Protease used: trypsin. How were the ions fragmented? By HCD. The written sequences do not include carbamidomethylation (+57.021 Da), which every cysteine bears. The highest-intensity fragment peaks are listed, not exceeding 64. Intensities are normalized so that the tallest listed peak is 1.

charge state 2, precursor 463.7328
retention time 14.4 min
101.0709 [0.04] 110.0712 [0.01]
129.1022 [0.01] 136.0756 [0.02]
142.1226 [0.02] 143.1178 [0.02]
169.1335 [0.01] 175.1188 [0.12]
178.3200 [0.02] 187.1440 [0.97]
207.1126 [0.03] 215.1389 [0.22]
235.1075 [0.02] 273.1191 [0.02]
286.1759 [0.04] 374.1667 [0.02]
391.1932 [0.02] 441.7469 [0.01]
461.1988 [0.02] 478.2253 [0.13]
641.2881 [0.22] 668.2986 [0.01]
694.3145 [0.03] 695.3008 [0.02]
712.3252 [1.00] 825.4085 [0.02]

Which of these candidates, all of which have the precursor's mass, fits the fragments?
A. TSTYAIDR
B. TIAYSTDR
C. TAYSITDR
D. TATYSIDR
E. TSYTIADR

B
How many b and y ions does each candidate match? 2 for A, 8 for B, 3 for C, 2 for D and 2 for E.

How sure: very strong
What each peak is: y6 (712.3252), a2 (187.1440), y5 (641.2881), b2 (215.1389), y4 (478.2253), y1 (175.1188), b3 (286.1759), internal-AY-CO (207.1126), y6-H2O (694.3145), imm(Y) (136.0756), y4-NH3 (461.1988), y6-NH3 (695.3008), y3 (391.1932), y2-NH3 (273.1191), y3-NH3 (374.1667), internal-AY (235.1075), y7 (825.4085)